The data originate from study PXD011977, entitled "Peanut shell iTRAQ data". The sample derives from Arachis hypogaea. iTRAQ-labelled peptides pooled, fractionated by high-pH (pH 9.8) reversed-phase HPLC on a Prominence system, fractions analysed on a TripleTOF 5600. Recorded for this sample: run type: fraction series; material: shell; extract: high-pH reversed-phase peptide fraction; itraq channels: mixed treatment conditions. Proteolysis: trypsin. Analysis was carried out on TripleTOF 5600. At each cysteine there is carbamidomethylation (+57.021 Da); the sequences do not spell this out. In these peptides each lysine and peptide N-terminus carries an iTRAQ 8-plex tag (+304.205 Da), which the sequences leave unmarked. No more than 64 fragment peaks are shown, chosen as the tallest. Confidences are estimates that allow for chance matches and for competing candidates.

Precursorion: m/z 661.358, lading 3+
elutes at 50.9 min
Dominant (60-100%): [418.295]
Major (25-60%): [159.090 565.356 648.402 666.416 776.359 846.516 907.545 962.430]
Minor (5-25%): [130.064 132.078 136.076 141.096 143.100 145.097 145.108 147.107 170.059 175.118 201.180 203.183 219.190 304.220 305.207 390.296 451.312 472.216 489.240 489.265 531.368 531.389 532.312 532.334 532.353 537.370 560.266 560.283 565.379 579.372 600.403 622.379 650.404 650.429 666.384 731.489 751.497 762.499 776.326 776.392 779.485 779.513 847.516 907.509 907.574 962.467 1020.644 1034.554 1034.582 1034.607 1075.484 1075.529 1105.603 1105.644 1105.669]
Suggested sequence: LFTLQIWDTAGQER (confident)
Modifications: only the fixed ones
Elemental formula: C83[13C]7H140N23[15N]O26
Calculated mass: 1981.0576 Da
Explained intensity: 48%
Bond coverage: 10 of 13
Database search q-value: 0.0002
Order taken from the database: D8-T9, G11-E13
Assignments: 175.12: y1 +R | 489.24: y4 +GQE | 560.28: y5 +A | 776.36: y7 +DT | 962.43: y8 +W | 1075.53: y9 +I | 418.30: b1 +L | 565.36: b2 +F | 666.42: b3 +T | 779.49: b4 +L | 907.55: b5 +Q | 1020.64: b6 +I | 472.22: y4-NH3 | 648.40: b3-H2O | 390.30: a1 | 537.37: a2 | 751.50: a4 | 159.09: imm(W)